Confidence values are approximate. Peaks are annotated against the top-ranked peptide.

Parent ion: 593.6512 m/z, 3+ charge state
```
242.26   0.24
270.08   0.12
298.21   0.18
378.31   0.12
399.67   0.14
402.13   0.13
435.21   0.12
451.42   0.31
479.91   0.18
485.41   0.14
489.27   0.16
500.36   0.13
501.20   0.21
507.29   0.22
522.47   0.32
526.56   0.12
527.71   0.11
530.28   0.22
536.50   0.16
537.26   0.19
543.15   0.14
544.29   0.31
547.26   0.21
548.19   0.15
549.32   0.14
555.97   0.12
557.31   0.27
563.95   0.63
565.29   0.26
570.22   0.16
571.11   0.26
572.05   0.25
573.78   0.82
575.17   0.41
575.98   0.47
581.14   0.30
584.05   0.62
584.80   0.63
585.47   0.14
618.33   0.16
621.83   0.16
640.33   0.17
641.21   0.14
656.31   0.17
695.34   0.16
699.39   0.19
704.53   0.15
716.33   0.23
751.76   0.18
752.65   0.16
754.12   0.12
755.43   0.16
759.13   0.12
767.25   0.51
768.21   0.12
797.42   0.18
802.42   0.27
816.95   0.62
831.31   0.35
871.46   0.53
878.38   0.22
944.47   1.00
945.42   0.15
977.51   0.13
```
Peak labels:
544.29 y5
802.42 y7 +EE
451.42 y8(2+) +V
573.78 y10(2+) +PF
621.83 y11(2+) +P
537.26 b6
878.38 b9 +PPF
977.51 b10 +V
489.27 b10(2+)
618.33 b12(2+) +EE
767.25 b15(2+) +GQL
816.95 b16(2+) +V
656.31 y6-NH3
Match: APAPEAPPFVEEGQLVK [90%]
Mods: none; Theoretical neutral mass: 1777.9251 Da; Precursor error: +3.8 ppm; Cleavages seen: 7 of 16; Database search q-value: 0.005

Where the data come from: Sample from Acidithiobacillus caldus. Reference proteome of the acidophilic sulfur-oxidising bacterium Acidithiobacillus caldus grown axenically in continuous culture, part of a biomining project studying planktonic and biofilm cells of single and mixed acidophile cultures on chalcopyrite. Sample details: strain: DSM 8584; genome: GCF_000175575.2; setting: axenic continuous culture, 38 °C; medium: Mackintosh basal salt medium with 5 mM potassium tetrathionate, pH 2.0. The digestion used trypsin. Measured on LTQ Orbitrap Elite (CID). Fragment tolerance: 0.5 m/z.